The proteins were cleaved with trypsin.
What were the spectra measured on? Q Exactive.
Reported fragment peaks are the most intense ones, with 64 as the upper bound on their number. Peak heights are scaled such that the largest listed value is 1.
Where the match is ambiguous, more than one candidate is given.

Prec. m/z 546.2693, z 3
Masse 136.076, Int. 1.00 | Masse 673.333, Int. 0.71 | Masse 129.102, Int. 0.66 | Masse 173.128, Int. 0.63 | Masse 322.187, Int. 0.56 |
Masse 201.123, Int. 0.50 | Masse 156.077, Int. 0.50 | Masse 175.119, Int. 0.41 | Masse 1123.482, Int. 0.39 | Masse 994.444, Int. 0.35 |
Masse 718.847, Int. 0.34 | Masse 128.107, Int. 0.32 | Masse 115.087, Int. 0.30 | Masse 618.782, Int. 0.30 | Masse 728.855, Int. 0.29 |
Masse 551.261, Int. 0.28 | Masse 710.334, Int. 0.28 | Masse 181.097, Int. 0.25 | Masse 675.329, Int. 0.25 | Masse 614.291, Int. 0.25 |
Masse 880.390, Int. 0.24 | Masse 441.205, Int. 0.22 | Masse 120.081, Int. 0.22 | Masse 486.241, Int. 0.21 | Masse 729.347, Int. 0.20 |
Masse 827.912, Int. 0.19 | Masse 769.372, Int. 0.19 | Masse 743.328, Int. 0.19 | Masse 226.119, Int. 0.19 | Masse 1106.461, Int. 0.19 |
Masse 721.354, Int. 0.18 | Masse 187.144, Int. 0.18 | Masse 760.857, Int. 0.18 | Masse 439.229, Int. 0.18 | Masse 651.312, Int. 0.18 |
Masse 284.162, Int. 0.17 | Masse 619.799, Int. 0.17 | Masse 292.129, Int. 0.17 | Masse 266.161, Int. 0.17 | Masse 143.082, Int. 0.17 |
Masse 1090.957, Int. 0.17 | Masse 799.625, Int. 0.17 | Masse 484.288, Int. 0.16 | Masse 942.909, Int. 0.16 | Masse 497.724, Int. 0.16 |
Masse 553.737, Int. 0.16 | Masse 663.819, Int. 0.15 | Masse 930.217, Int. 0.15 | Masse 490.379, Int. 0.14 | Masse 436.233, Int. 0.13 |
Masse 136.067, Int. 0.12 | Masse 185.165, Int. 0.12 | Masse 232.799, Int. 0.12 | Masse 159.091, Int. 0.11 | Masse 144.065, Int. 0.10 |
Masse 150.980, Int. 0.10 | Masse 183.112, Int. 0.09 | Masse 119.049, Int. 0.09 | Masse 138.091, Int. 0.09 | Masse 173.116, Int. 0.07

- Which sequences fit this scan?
  VTSLIENHEYEFR (confidence 99%)

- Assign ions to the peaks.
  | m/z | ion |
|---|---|
| 175.119 | y1+ |
| 322.187 | y2+ |
| 226.119 | y3++ |
| 614.291 | y4+ |
| 743.328 | y5+ |
| 880.390 | y6+ |
| 994.444 | y7+ |
| 497.724 | y7++ |
| 1123.482 | y8+ |
| 618.782 | y9++ |
| 675.329 | y10++ |
| 718.847 | y11++ |
| 769.372 | y12++ |
| 201.123 | b2+ |
| 1106.461 | y8-NH3+ |
| 553.737 | y8-NH3++ |
| 710.334 | y11-NH3++ |
| 760.857 | y12-NH3++ |
| 183.112 | b2-H2O+ |
| 439.229 | b8-NH3++ |
| 173.128 | a2+ |
| 120.081 | immonium F |
| 136.076 | immonium Y |

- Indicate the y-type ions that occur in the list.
  y1, y2, y3, y4, y5, y6, y7, y8, y9, y10, y11 and y12.

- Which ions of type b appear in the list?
  b2.